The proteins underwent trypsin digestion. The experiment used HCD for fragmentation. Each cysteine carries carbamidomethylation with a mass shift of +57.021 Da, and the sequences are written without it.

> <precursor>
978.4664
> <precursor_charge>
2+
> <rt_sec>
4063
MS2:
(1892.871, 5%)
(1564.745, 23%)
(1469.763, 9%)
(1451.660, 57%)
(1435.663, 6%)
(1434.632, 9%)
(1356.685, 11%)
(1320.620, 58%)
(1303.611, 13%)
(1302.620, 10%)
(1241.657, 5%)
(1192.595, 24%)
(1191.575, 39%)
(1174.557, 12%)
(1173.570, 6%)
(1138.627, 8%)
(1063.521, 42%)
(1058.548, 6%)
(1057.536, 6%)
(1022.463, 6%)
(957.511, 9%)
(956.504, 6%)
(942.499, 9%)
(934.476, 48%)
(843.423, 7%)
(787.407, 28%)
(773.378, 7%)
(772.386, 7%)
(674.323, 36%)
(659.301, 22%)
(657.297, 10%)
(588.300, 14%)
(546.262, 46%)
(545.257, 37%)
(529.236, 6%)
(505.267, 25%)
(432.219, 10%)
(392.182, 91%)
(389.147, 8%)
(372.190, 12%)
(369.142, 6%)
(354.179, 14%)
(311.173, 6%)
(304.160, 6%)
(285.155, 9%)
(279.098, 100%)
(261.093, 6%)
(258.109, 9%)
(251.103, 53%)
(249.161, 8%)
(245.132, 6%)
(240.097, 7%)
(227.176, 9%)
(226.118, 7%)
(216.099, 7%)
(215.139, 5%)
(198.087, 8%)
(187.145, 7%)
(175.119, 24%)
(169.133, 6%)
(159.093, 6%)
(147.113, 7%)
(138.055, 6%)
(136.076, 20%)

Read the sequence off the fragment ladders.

In neutral form, the 2+ precursor at m/z 978.4664 has a mass of 1954.918 Da.

y ladder, read from the C-terminal end, beginning with water plus a proton (19.018):
y1 175.119: +156.101 = R
y2 304.160: +129.041 = E
y3 432.219: +128.059 = Q
y4 546.262: +114.043 = N
y5 674.323: +128.061 = Q
y6 787.407: +113.084 = L/I
y7 934.476: +147.069 = F
y8 1063.521: +129.045 = E
y9 1191.575: +128.054 = Q
y10 1320.620: +129.045 = E
y11 1451.660: +131.040 = M
y12 1564.745: +113.085 = L/I
From the last y ion to the intact peptide (MH+): 391.18 = an open gap

b ladder from the N-terminus, baseline proton = 1.007:
b2 279.098: +278.091 = tentatively D + Y, or F + M, or M + M(+15.99), order unknown
b3 392.182: +113.084 = L/I
b4 505.267: +113.085 = L/I

Combined: (278.091 Da)LLMEQEFLQNQER. These steps give only the mass of each gap. Any L could be I.

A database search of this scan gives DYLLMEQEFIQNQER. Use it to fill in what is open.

278.091 Da is DY, whose residues add up to 278.090.
Whole peptide: calculated 1954.909 Da, measured 1954.918.

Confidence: 0.99
Labelled peaks:
mz,ion
279.098,b2
392.182,b3
1320.620,y10
1451.660,y11
251.103,a2
934.476,y7
546.262,y4
1063.521,y8
1191.575,y9
674.323,y5
787.407,y6
505.267,b4
175.119,y1
1564.745,y12
136.076,imm Y
1174.557,y9-NH3
657.297,y5-NH3
1302.620,y10-H2O
432.219,y3
258.109,int. EQ
227.176,int. LL
1434.632,y11-NH3
389.147,int. MEQ
240.097,int. EQ-H2O
529.236,y4-NH3
304.160,y2
245.132,int. LM
261.093,int. ME
1173.570,y9-H2O
Probable co-eluting peptide: GVQSILDGNILAINPGEDK [z=2] - y1 147.113, b3 285.155, b4 372.190, y5 545.257, y6 659.301, y7 772.386, y8 843.423, y9 956.504